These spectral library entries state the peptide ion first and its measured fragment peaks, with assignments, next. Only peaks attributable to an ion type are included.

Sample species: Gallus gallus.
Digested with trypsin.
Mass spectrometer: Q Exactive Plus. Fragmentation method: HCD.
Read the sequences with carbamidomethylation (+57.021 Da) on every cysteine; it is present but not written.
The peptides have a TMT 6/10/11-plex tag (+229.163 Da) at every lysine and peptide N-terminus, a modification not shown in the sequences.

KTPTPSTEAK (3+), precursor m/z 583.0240
230.170 (100) intact tag
861.486 (94) y6
443.790 (86) b4^2+
447.312 (55) y2
577.021 (51) prec-18^3+
344.741 (47) b2^2+
376.276 (41) y1
677.404 (32) y4
576.353 (31) y3
764.433 (30) y5
1059.577 (25) y8
886.568 (25) b4
587.427 (19) b1
535.835 (18) b6^2+
688.472 (18) b2
1160.629 (16) y9
650.878 (15) b8^2+
294.216 (15) b1^2+
431.247 (14) y6^2+
686.397 (13) b9^2+
434.785 (11) b4-18^2+
Assignment confidence: 99%

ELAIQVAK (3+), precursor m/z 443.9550
543.332 (100) b3
447.311 (60) y2
376.275 (35) y1
546.380 (32) y3
472.295 (32) b2
656.421 (29) b4
230.170 (23) intact tag
331.217 (17) a1
101.071 (17) immonium Q
657.413 (16) y4-17
359.212 (16) b1
784.471 (15) b5
515.337 (10) a3
628.418 (4) a4
674.436 (4) y4
756.478 (3) a5
102.055 (2) immonium E
Assignment confidence: 99%

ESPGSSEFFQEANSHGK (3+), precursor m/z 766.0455
230.170 (100) intact tag
120.081 (41) immonium F
433.295 (31) y2
376.276 (25) y1
903.421 (23) b7
110.071 (19) immonium H
1050.500 (19) b8
760.376 (12) prec-17^3+
570.350 (12) y3
842.458 (11) y6
657.388 (10) y4
687.357 (9) b5
771.426 (9) y5
446.246 (7) b2
285.681 (7) y3^2+
971.516 (7) y7
875.433 (6) a7
101.072 (5) immonium Q
386.216 (5) y5^2+
Assignment confidence: 98%

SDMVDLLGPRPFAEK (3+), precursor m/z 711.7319
678.910 (100) y10^2+
777.361 (99) b5
230.169 (79) intact tag
820.472 (53) y5
432.227 (44) b2
376.274 (34) y1
890.447 (32) b6
851.477 (31) y13^2+
1003.529 (19) b7
576.353 (17) y3
657.354 (16) b10^2+
563.264 (16) b3
1060.544 (14) b8
505.314 (14) y2
908.991 (12) y14^2+
317.201 (11) b1
662.336 (11) b4
879.460 (10) b14^2+
705.723 (10) prec-18^3+
537.313 (10) y7^2+
565.827 (10) y8^2+
1113.624 (9) y8-17
410.740 (7) y5^2+
723.423 (7) y4
1056.599 (5) y7-17
785.955 (5) y12^2+
155.081 (5) GP internal
622.370 (5) y9^2+
Assignment confidence: 99%

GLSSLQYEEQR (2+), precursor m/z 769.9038
303.177 (100) y2
230.170 (93) intact tag
815.481 (88) b6
175.119 (72) y1
1107.588 (44) b8
574.340 (40) b4
687.423 (38) b5
1236.633 (38) b9
1139.533 (36) y9
287.191 (35) b1
136.076 (33) immonium Y
400.275 (30) b2
978.544 (27) b7
286.150 (26) y2-17
372.280 (25) a2
432.216 (24) y3
487.307 (22) b3
158.092 (22) y1-17
1052.499 (16) y8
852.379 (16) y6
1252.611 (15) y10
724.321 (15) y5
659.427 (13) a5
112.087 (13) immonium R-17
965.465 (13) y7
293.112 (11) YE internal
259.196 (10) a1
556.329 (10) b4-18
101.071 (9) immonium Q
546.344 (8) a4
561.263 (7) y4
1208.632 (7) a9
414.211 (7) y3-18
102.055 (7) immonium E
Assignment confidence: 99%